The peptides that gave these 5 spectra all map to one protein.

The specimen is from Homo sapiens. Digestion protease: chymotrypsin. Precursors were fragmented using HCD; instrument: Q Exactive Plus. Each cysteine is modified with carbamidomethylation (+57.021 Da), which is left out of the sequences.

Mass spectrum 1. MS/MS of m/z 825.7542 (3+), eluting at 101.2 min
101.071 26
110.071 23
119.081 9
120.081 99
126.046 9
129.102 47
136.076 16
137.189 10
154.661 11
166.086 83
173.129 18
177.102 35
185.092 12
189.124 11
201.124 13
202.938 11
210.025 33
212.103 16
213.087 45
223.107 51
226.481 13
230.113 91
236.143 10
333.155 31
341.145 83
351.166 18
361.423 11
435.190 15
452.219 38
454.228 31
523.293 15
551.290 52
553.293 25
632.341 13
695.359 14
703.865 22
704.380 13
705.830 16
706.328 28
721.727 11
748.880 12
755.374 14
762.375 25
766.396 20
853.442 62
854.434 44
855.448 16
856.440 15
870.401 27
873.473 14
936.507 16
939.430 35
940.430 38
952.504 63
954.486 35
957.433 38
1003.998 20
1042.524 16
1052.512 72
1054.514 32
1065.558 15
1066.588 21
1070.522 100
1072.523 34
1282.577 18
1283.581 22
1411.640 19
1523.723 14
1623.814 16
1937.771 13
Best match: SLGGHVGFDSLPDQLVSKSVTQGF
Probability: 0.99
Identified fragments: y1+ 166.086 | y2+ 223.107 | y3+ 351.166 | y7+ 766.396 | y8+ 853.442 | y9+ 952.504 | b2+ 201.124 | b5+ 452.219 | b6+ 551.290 | b8+ 755.374 | b9+ 870.401 | b10+ 957.433 | b11+ 1070.522 | b13+ 1282.577 | b14++ 705.830 | b15+ 1523.723 | b15++ 762.375 | y3-H2O+ 333.155 | y4-NH3+ 435.190 | y20-NH3++ 1072.523 | b10-H2O+ 939.430 | b11-H2O+ 1052.512 | b19-NH3++ 954.486 | b20-NH3++ 1003.998 | b21-NH3++ 1054.514 | a2+ 173.129 | a6+ 523.293 | a11+ 1042.524 | PD-CO internal 185.092 | TQ-H2O internal 212.103 | PD internal 213.087 | TQ internal 230.113 | PDQ internal 341.145 | LPDQ internal 454.228 | PDQLV internal 553.293 | immonium Q 101.071 | immonium H 110.071 | immonium F 120.081 | b10-H2O+ M+1 940.430 | b13+ M+1 1283.581

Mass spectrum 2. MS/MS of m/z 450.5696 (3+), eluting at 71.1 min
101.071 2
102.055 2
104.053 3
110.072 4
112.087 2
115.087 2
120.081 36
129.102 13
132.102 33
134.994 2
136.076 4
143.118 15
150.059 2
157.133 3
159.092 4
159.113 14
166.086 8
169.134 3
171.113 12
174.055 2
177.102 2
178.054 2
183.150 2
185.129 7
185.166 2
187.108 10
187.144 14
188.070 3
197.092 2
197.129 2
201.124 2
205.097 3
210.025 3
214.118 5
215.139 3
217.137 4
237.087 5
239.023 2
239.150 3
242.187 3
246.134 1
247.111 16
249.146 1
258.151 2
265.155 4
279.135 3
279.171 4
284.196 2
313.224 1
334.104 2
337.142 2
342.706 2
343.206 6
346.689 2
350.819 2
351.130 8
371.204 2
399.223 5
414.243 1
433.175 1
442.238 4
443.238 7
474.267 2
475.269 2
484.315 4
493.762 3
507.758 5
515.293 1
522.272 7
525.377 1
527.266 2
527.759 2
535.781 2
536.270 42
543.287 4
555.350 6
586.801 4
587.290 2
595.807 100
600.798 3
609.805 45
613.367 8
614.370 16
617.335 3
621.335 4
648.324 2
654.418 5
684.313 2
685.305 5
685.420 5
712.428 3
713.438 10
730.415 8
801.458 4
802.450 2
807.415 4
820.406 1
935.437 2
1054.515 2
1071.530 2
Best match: VRDATWREGFL
Probability: 0.99
Identified fragments: y1+ 132.102 | y2+ 279.171 | y5+ 621.335 | y6+ 807.415 | b3+ 371.204 | b4+ 442.238 | b5+ 543.287 | b7++ 443.238 | b8++ 507.758 | b9+ 1071.530 | b9++ 536.270 | b10++ 609.805 | b2-NH3+ 239.150 | b2-NH3++ 120.081 | b3-H2O++ 177.102 | b9-NH3+ 1054.515 | b9-H2O++ 527.266 | b9-NH3++ 527.759 | b10-H2O++ 600.798 | a3+ 343.206 | a4+ 414.243 | a5+ 515.293 | immonium E 102.055 | immonium R-NH3 112.087 | immonium W 159.092

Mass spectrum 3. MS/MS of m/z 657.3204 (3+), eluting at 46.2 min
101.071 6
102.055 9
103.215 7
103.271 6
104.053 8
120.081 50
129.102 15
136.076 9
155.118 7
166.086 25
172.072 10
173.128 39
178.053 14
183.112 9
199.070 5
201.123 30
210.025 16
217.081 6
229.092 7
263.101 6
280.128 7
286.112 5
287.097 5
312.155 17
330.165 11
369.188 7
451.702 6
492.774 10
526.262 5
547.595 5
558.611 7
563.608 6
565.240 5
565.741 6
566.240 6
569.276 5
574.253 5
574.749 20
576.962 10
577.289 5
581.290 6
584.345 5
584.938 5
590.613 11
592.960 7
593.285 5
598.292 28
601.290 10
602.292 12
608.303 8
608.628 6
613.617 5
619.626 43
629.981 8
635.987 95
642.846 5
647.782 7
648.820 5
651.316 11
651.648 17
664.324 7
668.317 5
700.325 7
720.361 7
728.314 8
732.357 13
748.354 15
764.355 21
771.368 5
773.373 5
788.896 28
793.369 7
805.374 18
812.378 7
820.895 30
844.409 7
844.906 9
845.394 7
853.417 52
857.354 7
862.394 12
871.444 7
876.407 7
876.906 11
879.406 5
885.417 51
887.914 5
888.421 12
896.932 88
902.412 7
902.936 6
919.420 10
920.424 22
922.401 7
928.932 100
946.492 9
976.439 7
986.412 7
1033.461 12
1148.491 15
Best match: LSELQRKEEEM[+15.9949]RQMF
Probability: 0.90
Next best: LSELQRKEEEMRQM[+15.9949]F [0.10]
The doubt is over which residue is modified.
Identified fragments (top candidate): y1+ 166.086 | y4+ 581.290 | y5+ 728.314 | y6+ 857.354 | y7+ 986.412 | y10++ 700.325 | y11++ 764.355 | y12++ 820.895 | y12+++ 547.595 | y13++ 885.417 | y13+++ 590.613 | y14++ 928.932 | y14+++ 619.626 | b2+ 201.123 | b3+ 330.165 | b8++ 492.774 | b14++ 902.936 | y5-CH4SO+ 664.324 | y6-CH4SO+ 793.369 | y7-CH4SO+ 922.401 | y11-CH4SO++ 732.357 | y12-CH4SO++ 788.896 | y12-NH3++ 812.378 | y13-CH4SO++ 853.417 | y13-H2O++ 876.407 | y13-NH3++ 876.906 | y14-CH4SO++ 896.932 | y14-NH3++ 920.424 | b2-H2O+ 183.112 | b3-H2O+ 312.155 | a2+ 173.128 | precursor-CH4SO+++ 635.987 | precursor-H2O+++ 651.316 | precursor-NH3+++ 651.648 | immonium Q 101.071 | immonium E 102.055 | immonium M 104.053 | immonium F 120.081

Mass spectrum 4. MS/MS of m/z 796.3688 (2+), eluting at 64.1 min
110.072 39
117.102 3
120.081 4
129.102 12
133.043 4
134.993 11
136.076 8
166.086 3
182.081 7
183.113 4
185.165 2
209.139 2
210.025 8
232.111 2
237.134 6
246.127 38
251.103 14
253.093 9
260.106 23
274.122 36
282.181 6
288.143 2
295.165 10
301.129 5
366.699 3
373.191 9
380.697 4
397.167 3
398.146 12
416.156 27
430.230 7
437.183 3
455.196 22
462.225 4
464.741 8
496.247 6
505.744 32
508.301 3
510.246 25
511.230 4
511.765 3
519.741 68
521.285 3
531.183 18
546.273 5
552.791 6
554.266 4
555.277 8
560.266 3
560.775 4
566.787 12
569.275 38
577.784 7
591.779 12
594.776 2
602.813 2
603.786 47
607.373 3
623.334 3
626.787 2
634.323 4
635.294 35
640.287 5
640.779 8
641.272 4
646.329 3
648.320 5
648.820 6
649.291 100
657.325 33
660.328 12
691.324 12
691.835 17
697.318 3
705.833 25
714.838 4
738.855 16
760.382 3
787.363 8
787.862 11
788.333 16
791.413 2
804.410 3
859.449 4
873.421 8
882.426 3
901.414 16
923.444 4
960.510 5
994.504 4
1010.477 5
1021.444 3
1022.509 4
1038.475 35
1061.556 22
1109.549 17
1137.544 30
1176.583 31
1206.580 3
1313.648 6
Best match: DYHDTRIHVCLY
Probability: 0.99
Identified fragments: y1+ 182.081 | y2+ 295.165 | y3+ 455.196 | y4+ 554.266 | y5+ 691.324 | y6+ 804.410 | y7+ 960.510 | y8+ 1061.556 | y9+ 1176.583 | y10+ 1313.648 | y10++ 657.325 | y11++ 738.855 | b3+ 416.156 | b4+ 531.183 | b6+ 788.333 | b7+ 901.414 | b8+ 1038.475 | b8++ 519.741 | b9+ 1137.544 | b9++ 569.275 | b10++ 649.291 | b11++ 705.833 | y3-H2O+ 437.183 | y10-H2O++ 648.320 | b3-H2O+ 398.146 | b8-NH3+ 1021.444 | b8-NH3++ 511.230 | b9-H2O++ 560.266 | b10-H2O++ 640.287 | b10-NH3++ 640.779 | b11-NH3++ 697.318 | a2+ 251.103 | a7+ 873.421 | a8+ 1010.477 | a9+ 1109.549 | precursor-H2O++ 787.363 | precursor-NH3++ 787.862 | HV-CO internal 209.139 | VC-CO internal 232.111 | HV internal 237.134 | CL-CO internal 246.127 | HD internal 253.093 | VC internal 260.106 | CL internal 274.122 | YH internal 301.129 | VCL internal 373.191 | HVC internal 397.167 | TRIH internal 508.301 | IHVC internal 510.246 | immonium H 110.072 | immonium C(cam) 133.043 | immonium Y 136.076 | y10-H2O++ M+1 648.820

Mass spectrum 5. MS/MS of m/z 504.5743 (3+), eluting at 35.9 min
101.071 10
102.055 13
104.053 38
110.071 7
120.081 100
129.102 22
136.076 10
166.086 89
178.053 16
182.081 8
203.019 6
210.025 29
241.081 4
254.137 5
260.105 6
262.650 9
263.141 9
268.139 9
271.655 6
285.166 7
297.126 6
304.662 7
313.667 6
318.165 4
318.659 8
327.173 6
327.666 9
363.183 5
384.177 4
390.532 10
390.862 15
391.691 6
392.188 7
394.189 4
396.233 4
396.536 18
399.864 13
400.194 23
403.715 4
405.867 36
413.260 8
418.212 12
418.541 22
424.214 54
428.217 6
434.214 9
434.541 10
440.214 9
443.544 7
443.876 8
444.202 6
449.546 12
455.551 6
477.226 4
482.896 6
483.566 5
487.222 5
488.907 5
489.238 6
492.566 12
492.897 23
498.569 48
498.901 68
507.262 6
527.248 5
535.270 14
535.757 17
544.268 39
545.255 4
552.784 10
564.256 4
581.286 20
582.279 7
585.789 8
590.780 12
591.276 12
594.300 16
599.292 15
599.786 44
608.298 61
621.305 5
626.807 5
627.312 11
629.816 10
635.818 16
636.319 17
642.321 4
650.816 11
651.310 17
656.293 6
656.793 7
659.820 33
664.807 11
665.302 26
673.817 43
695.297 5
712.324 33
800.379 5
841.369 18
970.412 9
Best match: QRKEEEMRQMF
Probability: 0.99
Identified fragments: y1+ 166.086 | y2+ 297.126 | y4+ 581.286 | y5+ 712.324 | y6+ 841.369 | y7+ 970.412 | b2+ 285.166 | b3+ 413.260 | b4++ 271.655 | b8++ 544.268 | b9++ 608.298 | b10++ 673.817 | y4-NH3+ 564.256 | y5-NH3+ 695.297 | b2-NH3+ 268.139 | b3-NH3+ 396.233 | b4-H2O++ 262.650 | b4-NH3++ 263.141 | b5-H2O++ 327.173 | b5-NH3++ 327.666 | b6-H2O++ 391.691 | b6-NH3++ 392.188 | b8-NH3++ 535.757 | b9-H2O++ 599.292 | b9-NH3++ 599.786 | b10-H2O++ 664.807 | b10-NH3++ 665.302 | a1+ 101.071 | precursor-H2O+++ 498.569 | precursor-NH3+++ 498.901 | QM internal 260.105 | immonium E 102.055 | immonium M 104.053 | immonium F 120.081

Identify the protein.
Septin-8 (SEPTIN8, Q92599).

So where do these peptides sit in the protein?
SLGGHVGFDSLPDQLVSKSVTQGF (20-43), DYHDTRIHVCLY (144-155), LSELQRKEEEMRQMF (334-348), QRKEEEMRQMF (338-348), VRDATWREGFL (473-483).

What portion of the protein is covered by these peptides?
13% (62 of 483 residues).